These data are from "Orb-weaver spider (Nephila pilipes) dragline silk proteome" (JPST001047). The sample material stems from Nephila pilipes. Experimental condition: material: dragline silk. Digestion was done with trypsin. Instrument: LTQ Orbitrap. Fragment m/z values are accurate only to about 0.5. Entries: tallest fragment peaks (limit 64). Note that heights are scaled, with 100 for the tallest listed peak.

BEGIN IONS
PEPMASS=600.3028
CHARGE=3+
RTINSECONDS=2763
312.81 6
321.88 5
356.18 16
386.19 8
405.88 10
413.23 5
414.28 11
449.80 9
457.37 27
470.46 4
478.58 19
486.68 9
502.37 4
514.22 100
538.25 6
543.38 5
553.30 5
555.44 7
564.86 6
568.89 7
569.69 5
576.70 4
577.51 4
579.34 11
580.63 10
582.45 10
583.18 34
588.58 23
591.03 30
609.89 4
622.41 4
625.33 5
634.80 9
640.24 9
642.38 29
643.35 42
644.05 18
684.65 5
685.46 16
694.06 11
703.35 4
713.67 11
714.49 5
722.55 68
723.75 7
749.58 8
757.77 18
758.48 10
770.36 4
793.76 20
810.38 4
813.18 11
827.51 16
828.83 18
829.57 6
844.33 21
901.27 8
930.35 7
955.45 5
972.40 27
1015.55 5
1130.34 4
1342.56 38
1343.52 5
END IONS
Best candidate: AAAAAGGLGGFGAGQQGPGQR
Estimated probability: 99%
Precursor mass error: -0.3 ppm
Bonds covered: 15 of 20
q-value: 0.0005
Observed mass: 1797.887 Da
Cleavage: one end was not made by the enzyme
Residues the ladder does not order: G7-L8, G10-F11, P18-Q20
Interpreted peaks:
y4	457.37
y5	514.22
y6	642.38
y7	770.36
y8	827.51
y9^2+	449.80
y10	955.45
y10^2+	478.58
y12^2+	580.63
y15^2+	694.06
y16^2+	722.55
y17^2+	757.77
y18^2+	793.76
y19^2+	828.83
b5	356.18
b6	413.23
b8	583.18
b9	640.24
b11	844.33
b12	901.27
b13	972.40
b13^2+	486.68
b15^2+	579.34
b16^2+	643.35
b17	1342.56
b20^2+	813.18
y6-17	625.33
y8-17	810.38
b9-18	622.41
b17 M+1	1343.52